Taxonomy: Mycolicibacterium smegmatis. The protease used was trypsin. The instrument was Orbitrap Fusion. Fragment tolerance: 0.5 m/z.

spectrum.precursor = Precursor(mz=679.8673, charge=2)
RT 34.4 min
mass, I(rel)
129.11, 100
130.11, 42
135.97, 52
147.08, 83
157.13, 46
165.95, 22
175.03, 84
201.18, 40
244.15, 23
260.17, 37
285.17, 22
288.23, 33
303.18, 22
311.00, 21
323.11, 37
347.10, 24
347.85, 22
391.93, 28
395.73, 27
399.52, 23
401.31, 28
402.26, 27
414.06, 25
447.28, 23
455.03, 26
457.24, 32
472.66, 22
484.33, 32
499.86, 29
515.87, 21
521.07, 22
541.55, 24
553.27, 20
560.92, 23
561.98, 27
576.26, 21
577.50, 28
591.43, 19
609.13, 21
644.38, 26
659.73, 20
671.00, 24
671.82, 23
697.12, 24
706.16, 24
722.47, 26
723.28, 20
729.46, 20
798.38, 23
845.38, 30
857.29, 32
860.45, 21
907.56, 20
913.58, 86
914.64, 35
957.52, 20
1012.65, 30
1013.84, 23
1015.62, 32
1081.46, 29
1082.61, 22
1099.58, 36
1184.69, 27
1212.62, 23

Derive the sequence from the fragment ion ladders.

Neutral precursor mass: 1357.720 Da, from m/z 679.8673 at charge 2+.

y ladder, read from the C-terminal end, beginning with water plus a proton (19.018):
y2 260.17: +241.15 = possibly K/Q + L/I
y3 347.10: +86.93 = S
y 860.45: +513.35 = a gap (residues unknown)
y 957.52: +97.07 = P
y 1184.69: +227.17 = possibly A + R, or K/Q + V, or L/I + N
Last y ion to MH+: 174.04 = a mass that would fit S + S

The b ladder begins at 1.007 (a proton) and is read from the N-terminus:
b2 175.03: +174.02 = a mass that would fit S + S
b4 402.26: +227.23 = possibly A + R, or K/Q + V, or L/I + N
b 798.38: +396.12 = a gap (residues unknown)
b 913.58: +115.20 = D
b 1012.65: +99.07 = V
b 1099.58: +86.93 = S
b 1212.62: +113.04 = L/I
Subtract the last b ion from the whole peptide (MH+, less water): 128.10 = K/Q

Between the cleavages of b 798.38 and y 860.45, by the precursor mass: 299.10 = possibly L/I + W

These singly charged ions give only part of the sequence: [174.02][227.23]P[299.10]DVSL(K/Q). Leu and Ile weigh the same, so both are written L.

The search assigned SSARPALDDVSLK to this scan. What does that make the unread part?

- SS: calculated 174.064, observed 174.02
- AR: calculated 227.138, observed 227.23
- ALD: calculated 299.148, observed 299.10
Whole peptide: calculated 1357.720 Da, measured 1357.720.

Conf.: very strong, 99%
Annotation:
* 129.11 = y1-H2O
* 147.08 = y1 or a2
* 157.13 = b2-H2O
* 175.03 = b2
* 260.17 = y2
* 347.10 = y3
* 402.26 = b4
* 457.24 = b9²⁺
* 553.27 = b6-NH3
* 671.00 = prec-H2O²⁺
* 798.38 = b8
* 860.45 = y8
* 913.58 = b9
* 914.64 = b9 iso1
* 957.52 = y9
* 1012.65 = b10
* 1013.84 = b10 iso1
* 1081.46 = b11-H2O
* 1082.61 = b11-H2O iso1
* 1099.58 = b11
* 1184.69 = y11
* 1212.62 = b12